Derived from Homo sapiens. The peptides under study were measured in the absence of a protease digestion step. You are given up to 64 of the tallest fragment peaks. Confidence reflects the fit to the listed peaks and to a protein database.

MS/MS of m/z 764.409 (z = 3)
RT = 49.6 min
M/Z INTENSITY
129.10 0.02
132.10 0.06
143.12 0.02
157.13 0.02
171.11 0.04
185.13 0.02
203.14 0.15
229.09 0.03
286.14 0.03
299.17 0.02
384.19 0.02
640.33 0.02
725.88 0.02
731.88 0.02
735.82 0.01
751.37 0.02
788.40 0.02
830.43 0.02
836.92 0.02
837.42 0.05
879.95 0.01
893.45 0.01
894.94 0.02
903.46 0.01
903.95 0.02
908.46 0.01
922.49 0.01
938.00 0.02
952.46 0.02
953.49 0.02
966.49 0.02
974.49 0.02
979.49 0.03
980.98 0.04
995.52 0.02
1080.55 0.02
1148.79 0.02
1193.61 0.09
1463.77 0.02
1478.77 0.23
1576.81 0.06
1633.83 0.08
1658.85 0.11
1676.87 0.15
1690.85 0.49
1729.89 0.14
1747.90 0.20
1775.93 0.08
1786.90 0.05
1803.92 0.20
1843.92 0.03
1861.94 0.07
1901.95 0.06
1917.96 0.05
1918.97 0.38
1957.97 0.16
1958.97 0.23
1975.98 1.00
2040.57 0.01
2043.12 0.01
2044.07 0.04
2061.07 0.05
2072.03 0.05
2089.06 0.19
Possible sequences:
* VADPPRDSKGLAAAEPTANGGLAL (confident, 99%)
Chemical formula: C98H163N29O34; Monoisotopic mass: 2290.1917 Da; Intensity explained: 69%; Backbone bonds with an ion: 13 of 23; Observed mass: 2290.205 Da; Residues whose order the peaks leave open: V1-A2, P4-D7, S8-K9, G10-E15
Fragment matches:
m/z 1975.98: b(21)
m/z 1918.97: b(20)
m/z 1478.77: b(15)
m/z 1958.97: b(21)-17
m/z 1747.90: b(18)
m/z 2089.06: b(22)
m/z 1957.97: b(21)-18
m/z 1676.87: b(17)
m/z 203.14: y(2)
m/z 1729.89: b(18)-18
m/z 1658.85: b(17)-18
m/z 1861.94: b(19)
m/z 1901.95: b(20)-17
m/z 132.10: y(1)
m/z 2072.03: b(22)-17
m/z 2061.07: a(22)
m/z 171.11: b(2)
m/z 979.49: b(21)-18(2+)
m/z 1843.92: b(19)-18
m/z 286.14: b(3)
m/z 229.09: int. NGG
m/z 1080.55: b(23)(2+)
m/z 143.12: a(2)
m/z 384.19: int. PTAN
m/z 830.43: b(17)-17(2+)
m/z 788.40: b(16)(2+)
m/z 185.13: y(2)-18
m/z 995.52: y(11)-18
m/z 966.49: b(9)
m/z 299.17: int. GGLA
m/z 751.37: b(7)